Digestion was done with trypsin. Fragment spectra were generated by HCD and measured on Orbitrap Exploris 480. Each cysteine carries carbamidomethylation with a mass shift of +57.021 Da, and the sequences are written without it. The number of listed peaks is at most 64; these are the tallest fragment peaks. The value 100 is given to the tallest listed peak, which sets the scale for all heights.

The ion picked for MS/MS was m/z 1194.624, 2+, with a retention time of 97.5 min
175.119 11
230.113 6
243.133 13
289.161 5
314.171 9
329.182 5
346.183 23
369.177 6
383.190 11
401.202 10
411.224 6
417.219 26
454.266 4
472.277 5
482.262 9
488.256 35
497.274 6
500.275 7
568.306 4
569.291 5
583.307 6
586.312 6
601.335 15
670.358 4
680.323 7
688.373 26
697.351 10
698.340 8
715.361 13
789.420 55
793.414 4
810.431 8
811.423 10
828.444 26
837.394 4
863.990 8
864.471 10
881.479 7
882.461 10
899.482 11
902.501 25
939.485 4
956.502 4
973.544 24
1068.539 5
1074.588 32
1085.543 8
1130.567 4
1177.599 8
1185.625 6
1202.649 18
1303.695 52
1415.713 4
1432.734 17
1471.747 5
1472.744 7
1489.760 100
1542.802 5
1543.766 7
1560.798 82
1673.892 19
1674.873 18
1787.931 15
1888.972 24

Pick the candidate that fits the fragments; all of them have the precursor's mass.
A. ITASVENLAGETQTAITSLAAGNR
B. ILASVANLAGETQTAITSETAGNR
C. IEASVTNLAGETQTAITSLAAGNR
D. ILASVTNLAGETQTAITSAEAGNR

(C)
Matched b and y ions: 25 for A, 4 for B, 27 for C and 4 for D.

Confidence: 0.99
Fragment ions: {"y1": 175.119, "internal-TQ": 230.113, "b2": 243.133, "y2": 289.161, "b3": 314.171, "internal-TNL": 329.182, "y3": 346.183, "b4-H2O": 383.190, "b4": 401.202, "y4": 417.219, "a5": 472.277, "b5-H2O": 482.262, "y5": 488.256, "b5": 500.275, "b6-H2O": 583.307, "y6": 601.335, "y7-H2O": 670.358, "y7": 688.373, "b7-H2O": 697.351, "b7-NH3": 698.340, "b7": 715.361, "y8": 789.420, "b8-H2O": 810.431, "b8-NH3": 811.423, "b8": 828.444, "b9-H2O": 881.479, "b9-NH3": 882.461, "b9": 899.482, "y9": 902.501, "b10-NH3": 939.485, "b10": 956.502, "y10": 973.544, "y11": 1074.588, "b11": 1085.543, "prec-H2O++": 1185.625, "y12": 1202.649, "y13": 1303.695, "y14": 1432.734, "y15-H2O": 1471.747, "y15-NH3": 1472.744, "y15": 1489.760, "y16-NH3": 1543.766, "y16": 1560.798, "y17": 1673.892, "y19": 1888.972}